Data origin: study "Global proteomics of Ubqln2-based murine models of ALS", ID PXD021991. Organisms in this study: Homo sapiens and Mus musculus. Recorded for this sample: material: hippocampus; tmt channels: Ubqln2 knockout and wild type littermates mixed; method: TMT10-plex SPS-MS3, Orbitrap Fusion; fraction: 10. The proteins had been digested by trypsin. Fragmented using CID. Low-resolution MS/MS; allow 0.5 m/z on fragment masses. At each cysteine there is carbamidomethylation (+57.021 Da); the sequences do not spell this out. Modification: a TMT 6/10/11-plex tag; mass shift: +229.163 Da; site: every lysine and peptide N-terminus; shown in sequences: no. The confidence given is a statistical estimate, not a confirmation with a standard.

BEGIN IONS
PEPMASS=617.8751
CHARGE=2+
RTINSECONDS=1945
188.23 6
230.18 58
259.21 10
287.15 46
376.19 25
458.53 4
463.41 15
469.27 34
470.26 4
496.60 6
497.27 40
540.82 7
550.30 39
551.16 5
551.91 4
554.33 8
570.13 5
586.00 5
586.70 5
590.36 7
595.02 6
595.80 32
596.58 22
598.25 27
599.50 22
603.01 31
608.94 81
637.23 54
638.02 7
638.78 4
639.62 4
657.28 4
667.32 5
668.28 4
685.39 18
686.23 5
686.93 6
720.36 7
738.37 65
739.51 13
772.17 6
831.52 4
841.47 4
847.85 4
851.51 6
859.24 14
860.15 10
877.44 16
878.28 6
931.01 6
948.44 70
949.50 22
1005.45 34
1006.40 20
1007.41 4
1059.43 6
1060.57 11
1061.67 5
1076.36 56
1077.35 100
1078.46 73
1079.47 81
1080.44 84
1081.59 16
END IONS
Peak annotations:
- 376.19: y1
- 463.41: y2
- 550.30: y3
- 637.23: y4
- 738.37: y5
- 851.51: y6
- 948.44: y7
- 287.15: b1
- 497.27: b3
- 598.25: b4
- 685.39: b5
- 720.36: y5-H2O
- 667.32: b5-H2O
- 841.47: b7-H2O
- 259.21: a1
- 469.27: a3
- 831.52: a7
- 608.94: p-H2O^2
- 551.16: y3 isotope
- 686.23: b5 isotope
- 739.51: y5 isotope
- 949.50: y7 isotope
Proposed peptide: GPITSSSK (prob. 99%)
PTMs: only the fixed ones | Theoretical neutral mass: 1233.7334 Da | Error: +1.8 ppm | Intensity explained: 42% | Backbone bonds with an ion: 7 of 7 | Neutral mass: 1233.736 Da | Order not fixed by the main ion series: none